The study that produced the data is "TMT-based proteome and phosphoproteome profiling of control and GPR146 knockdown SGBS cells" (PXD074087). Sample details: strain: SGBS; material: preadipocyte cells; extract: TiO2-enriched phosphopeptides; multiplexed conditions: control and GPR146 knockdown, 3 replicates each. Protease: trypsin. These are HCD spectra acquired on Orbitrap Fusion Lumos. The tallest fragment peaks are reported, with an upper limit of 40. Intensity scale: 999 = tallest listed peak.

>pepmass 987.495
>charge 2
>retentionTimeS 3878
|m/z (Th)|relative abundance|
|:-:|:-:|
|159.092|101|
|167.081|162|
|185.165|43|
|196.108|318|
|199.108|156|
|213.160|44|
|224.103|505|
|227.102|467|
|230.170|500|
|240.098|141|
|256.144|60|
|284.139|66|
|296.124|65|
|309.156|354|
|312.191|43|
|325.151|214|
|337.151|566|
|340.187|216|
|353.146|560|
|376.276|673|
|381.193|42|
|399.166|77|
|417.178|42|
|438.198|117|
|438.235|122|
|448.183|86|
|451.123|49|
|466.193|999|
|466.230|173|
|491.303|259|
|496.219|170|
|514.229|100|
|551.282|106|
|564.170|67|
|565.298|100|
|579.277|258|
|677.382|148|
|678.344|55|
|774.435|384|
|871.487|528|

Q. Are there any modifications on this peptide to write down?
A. Yes. On the peptide: acetylation on the N-terminus, phosphorylation on S3 and a TMT 6/10/11-plex tag on K15.

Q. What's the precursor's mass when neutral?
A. The value is 1972.975 Da, the product of (m/z − 1.00728) and 2.

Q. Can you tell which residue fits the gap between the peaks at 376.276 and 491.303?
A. They sit 115.027 apart, and that matches aspartate (D) (residue mass 115.027).

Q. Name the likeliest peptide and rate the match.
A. (ac)-AGS(ph)PELVVLDPPWDK(tmt)
How sure: almost certain, 99%

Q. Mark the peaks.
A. 466.193: b5-H3PO4 | 376.276: y1 | 337.151: b4-H3PO4 | 871.487: y5 | 230.170: whole tag | 227.102: int PE | 774.435: y4 | 491.303: y2 | 579.277: b6-H3PO4 | 340.187: int PEL | 496.219: int DPPW | 199.108: int PE-CO | 677.382: y3 | 240.098: b3-H3PO4 | 159.092: imm(W) | 399.166: int PWD | 564.170: b5 | 284.139: int PW | 256.144: int PW-CO | 678.344: b7-H3PO4 | 451.123: int GS(ph)PE | 213.160: int LV | 185.165: int LV-CO | 381.193: int PPW